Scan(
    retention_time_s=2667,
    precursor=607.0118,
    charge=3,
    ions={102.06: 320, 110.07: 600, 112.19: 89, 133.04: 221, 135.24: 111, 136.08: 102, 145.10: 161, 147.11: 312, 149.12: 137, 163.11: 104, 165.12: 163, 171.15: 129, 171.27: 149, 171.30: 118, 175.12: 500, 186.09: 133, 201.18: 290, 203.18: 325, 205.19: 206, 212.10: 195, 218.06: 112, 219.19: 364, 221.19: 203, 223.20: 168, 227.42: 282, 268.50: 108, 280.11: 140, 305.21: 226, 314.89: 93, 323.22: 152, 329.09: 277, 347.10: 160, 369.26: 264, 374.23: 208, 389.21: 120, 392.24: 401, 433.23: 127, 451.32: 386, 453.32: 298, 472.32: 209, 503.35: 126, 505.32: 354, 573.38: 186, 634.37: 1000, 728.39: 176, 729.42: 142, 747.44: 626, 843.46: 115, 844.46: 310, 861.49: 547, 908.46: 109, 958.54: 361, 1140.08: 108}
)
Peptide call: (itraq8)-SLELNPNSSTALLR, 0.99
Elemental formula: C71[13C]7H135N22[15N]O26 | Theoretical neutral mass: 1818.0154 Da | Mass error: -1.0 ppm | Explained intensity: 41% | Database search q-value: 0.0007 | Neutral mass: 1818.014 Da | Residues whose order the peaks leave open: L4-N5, A11-L13
Ion assignments:
| m/z | ion |
|---|---|
| 175.12 | y1 +R |
| 472.32 | y4 +ALL |
| 573.38 | y5 +T |
| 747.44 | y7 +SS |
| 392.24 | b1 +(itraq8)-S |
| 505.32 | b2 +L |
| 634.37 | b3 +E |
| 861.49 | b5 +LN |
| 958.54 | b6 +P |
| 729.42 | y7-H2O |
| 843.46 | y8-H2O |
| 844.46 | b5-NH3 |
| 102.06 | imm. E |
| 305.21 | tag ion |

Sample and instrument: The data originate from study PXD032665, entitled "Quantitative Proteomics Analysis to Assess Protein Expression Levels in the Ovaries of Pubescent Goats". Material from Capra hircus was analysed. Experimental condition: strain: Anhui white goat; material: ovary; itraq mix: prepubertal and pubertal ovaries. Proteins were subjected to digestion with trypsin. MS/MS acquired on Q Exactive HF.